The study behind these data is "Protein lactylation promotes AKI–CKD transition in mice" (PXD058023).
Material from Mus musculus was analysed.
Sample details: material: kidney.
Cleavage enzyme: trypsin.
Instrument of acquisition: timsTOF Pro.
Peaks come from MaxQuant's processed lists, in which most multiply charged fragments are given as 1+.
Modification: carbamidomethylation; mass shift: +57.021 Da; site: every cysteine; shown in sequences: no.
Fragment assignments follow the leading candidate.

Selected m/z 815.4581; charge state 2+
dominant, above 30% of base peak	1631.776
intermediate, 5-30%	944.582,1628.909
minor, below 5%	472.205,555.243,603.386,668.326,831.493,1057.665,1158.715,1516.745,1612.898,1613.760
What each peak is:
603.386 y4
831.493 y6 +DI
944.582 y7 +I
1057.665 y8 +I
1158.715 y9 +T
472.205 b5
555.243 b6-H2O
668.326 b7-H2O
Best candidate: GVDEATIIDILTK[hydroxyisobutyryl]R
P(correct): 0.40